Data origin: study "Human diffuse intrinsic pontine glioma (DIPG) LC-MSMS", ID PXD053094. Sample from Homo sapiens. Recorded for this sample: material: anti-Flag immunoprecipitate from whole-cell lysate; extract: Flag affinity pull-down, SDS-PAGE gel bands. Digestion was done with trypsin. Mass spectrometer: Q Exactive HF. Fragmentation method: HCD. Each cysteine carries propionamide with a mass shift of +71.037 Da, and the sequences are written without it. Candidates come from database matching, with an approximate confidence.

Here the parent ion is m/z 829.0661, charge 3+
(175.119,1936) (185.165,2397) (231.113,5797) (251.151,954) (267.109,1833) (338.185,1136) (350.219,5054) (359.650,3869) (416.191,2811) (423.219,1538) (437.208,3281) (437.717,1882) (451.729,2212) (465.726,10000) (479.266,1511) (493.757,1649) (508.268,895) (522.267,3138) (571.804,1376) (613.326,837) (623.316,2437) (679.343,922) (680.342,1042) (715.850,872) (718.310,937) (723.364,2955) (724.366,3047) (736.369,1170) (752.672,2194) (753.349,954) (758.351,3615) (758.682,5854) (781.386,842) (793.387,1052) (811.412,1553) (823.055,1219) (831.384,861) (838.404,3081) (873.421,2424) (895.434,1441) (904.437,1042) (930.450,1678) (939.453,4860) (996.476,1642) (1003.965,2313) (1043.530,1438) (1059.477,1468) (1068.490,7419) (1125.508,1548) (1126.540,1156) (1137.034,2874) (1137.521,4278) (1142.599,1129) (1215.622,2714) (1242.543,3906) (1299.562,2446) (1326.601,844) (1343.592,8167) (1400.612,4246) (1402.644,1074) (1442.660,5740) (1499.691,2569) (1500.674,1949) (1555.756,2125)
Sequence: VLHEAEGHIVTCETNTGEVYRG (prob. 0.99)
Calculated monoisotopic mass: 2484.1703 Da; Mass error: +2.5 ppm; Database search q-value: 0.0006; Source protein: Small nuclear ribonucleoprotein Sm D3 (SNRPD3, P62318); Residues: 9-30; Organism: Homo sapiens; Residues the ladder does not order: V1-L2, A5-E6, E18-G22
Marked peaks:
185.17,a2
350.22,b3
437.21,b8^2
479.27,b4
493.76,b9^2
623.32,y5
679.34,b6
680.34,y6
736.37,b7
758.35,y20^3
758.68,y20^3+i
781.39,y7
823.06,precursor-18^3
873.42,b8
895.43,y8
996.48,y9
1003.97,y18^2
1059.48,y19-18^2
1068.49,y19^2
1125.51,y10
1137.03,y20^2
1299.56,y11
1400.61,y12
1499.69,y13